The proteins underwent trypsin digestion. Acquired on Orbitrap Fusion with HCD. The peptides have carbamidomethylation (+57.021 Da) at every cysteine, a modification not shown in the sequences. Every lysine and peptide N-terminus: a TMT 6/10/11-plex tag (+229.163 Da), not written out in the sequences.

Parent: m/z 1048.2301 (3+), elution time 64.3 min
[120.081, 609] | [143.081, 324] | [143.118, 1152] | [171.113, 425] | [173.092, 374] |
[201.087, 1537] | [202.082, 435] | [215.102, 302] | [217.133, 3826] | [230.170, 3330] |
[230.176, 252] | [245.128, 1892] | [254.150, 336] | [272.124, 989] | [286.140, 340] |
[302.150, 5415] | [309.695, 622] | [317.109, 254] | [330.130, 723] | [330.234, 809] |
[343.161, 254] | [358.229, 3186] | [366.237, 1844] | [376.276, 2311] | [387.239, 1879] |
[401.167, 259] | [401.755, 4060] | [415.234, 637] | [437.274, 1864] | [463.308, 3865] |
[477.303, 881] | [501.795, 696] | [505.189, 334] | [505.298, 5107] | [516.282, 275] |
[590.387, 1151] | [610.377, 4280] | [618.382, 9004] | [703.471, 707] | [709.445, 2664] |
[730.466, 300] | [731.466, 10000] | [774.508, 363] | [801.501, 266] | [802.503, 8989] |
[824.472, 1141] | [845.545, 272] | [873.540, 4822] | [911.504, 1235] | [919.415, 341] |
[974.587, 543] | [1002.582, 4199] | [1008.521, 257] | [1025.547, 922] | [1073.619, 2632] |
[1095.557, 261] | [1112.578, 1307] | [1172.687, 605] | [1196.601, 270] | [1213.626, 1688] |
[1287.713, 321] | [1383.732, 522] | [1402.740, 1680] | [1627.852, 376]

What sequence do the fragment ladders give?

The 3+ precursor at m/z 1048.2301 corresponds to a neutral mass of 3141.668 Da.

y ions in order from the C-terminus, measured from water plus a proton (19.018):
y1 376.276: +357.258 = K(+229.16)
y2 463.308: +87.032 = S
y3 610.377: +147.069 = F
y4 709.445: +99.068 = V
y5 824.472: +115.027 = D
y6 911.504: +87.032 = S
y7 1025.547: +114.043 = N
y8 1112.578: +87.031 = S
y9 1213.626: +101.048 = T
y11 1383.732: +170.106 = perhaps A + V, or G + L/I (order unknown)
y13 1627.852: +244.120 = perhaps F + P, or L/I + M (order unknown)
The last y ion falls 1514.82 short of MH+, which corresponds to an open gap

We read the b series from the N-terminus, starting from a proton (1.007):
b1 358.229: +357.222 = Q with the terminal +229.16
b2 505.298: +147.069 = F
b3 618.382: +113.084 = L/I
b4 731.466: +113.084 = L/I
b5 802.503: +71.037 = A
b6 873.540: +71.037 = A
b7 1002.582: +129.042 = E
b8 1073.619: +71.037 = A
b9 1172.687: +99.068 = V
b10 1287.713: +115.026 = D
b11 1402.740: +115.027 = D

Across the two ladders, b 1402.740 to the complement of y 1627.852: 113.09 = L/I

The steps fix QFLLAAEAVDDL[gap 244.120][gap 170.106]TSNSDVFSK, where a mass stands for residues that they leave open. I and L are not distinguished.

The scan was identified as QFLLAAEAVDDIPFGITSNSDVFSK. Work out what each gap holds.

244.120 = PF (calculated 244.121)
170.106 = GI (calculated 170.106)
Peptide mass: 3141.664 Da (calculated).

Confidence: confident, 99%
Fragment assignments: 120.081 = imm(F) | 143.081 = int AA | 143.118 = int AV-CO | 171.113 = int AV | 173.092 = int AE-CO | 201.087 = int AE | 202.082 = int SN | 215.102 = int VD | 217.133 = int PF-CO | 230.170 = cleaved tag | 245.128 = int PF | 272.124 = int AAE | 286.140 = int AVD | 302.150 = int PFG | 317.109 = int NSD | 330.130 = int VDD | 330.234 = a1 | 343.161 = int AAEA | 358.229 = b1 | 376.276 = y1 | 401.167 = int AVDD | 415.234 = int IPFG | 463.308 = y2 | 477.303 = a2 | 505.298 = b2 | 516.282 = int PFGIT | 590.387 = a3 | 610.377 = y3 | 618.382 = b3 | 703.471 = a4 | 709.445 = y4 | 731.466 = b4 | 774.508 = a5 | 802.503 = b5 | 824.472 = y5 | 845.545 = a6 | 873.540 = b6 | 911.504 = y6 | 974.587 = a7 | 1002.582 = b7 | 1008.521 = y7-NH3 | 1025.547 = y7 | 1073.619 = b8 | 1095.557 = y8-NH3 | 1112.578 = y8 | 1172.687 = b9 | 1196.601 = y9-NH3 | 1213.626 = y9 | 1287.713 = b10 | 1383.732 = y11 | 1402.740 = b11 | 1627.852 = y13